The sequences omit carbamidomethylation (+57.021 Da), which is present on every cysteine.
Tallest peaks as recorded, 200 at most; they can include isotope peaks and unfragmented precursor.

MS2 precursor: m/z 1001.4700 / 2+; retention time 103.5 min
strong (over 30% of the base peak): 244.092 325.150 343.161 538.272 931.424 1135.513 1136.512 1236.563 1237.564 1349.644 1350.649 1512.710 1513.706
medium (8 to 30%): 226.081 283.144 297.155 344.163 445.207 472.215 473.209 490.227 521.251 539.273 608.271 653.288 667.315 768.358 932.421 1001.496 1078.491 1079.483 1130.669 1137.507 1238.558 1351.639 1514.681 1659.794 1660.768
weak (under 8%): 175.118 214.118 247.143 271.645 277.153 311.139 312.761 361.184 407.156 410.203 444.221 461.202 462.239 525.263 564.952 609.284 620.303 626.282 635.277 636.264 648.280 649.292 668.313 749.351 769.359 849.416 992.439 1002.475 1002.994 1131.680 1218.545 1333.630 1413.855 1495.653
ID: ENVFYLTGFYTEPHER (confidence 99%)
Formula: C93H128N22O28
Matched intensity: 81%
Backbone bonds with an ion: 12 of 15
From protein: Xaa-Pro dipeptidase (BATR1942_04690, A0ABM5LVU1)
Organism: Bacillus atrophaeus
Measured neutral mass: 2000.925 Da
Order not shown by the fragments: E1-N2, P13-E15
Peak labels:
175.118	y_1
538.272	y_4
667.315	y_5
768.358	y_6
931.424	y_7
1078.491	y_8
1135.513	y_9
1236.563	y_10
1349.644	y_11
1512.710	y_12
244.092	b_2
343.161	b_3
490.227	b_4
653.288	b_5
521.251	y_4-NH3
1218.545	y_10-H2O
226.081	b_2-H2O
325.150	b_3-H2O
472.215	b_4-H2O
635.277	b_5-H2O
636.264	b_5-NH3
749.351	b_6-NH3
849.416	b_7-H2O
214.118	int NV
247.143	int VF
277.153	int YL
283.144	int FY-CO
311.139	int FY
361.184	int NVF
410.203	int VFY
344.163	b_3 isotope
539.273	y_4 isotope
668.313	y_5 isotope
769.359	y_6 isotope
932.421	y_7 isotope
1136.512	y_9 isotope
1137.507	y_9 2nd isotope
1237.564	y_10 isotope
1238.558	y_10 2nd isotope
1350.649	y_11 isotope
1513.706	y_12 isotope

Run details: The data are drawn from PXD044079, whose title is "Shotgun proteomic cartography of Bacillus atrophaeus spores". The sample under study is from Bacillus atrophaeus ATCC 9372. Recorded for this sample: strain: ATCC 9372; material: spores; extract: SDS-PAGE single band, trypsin digest. The protease here was trypsin. Spectra from Q Exactive HF.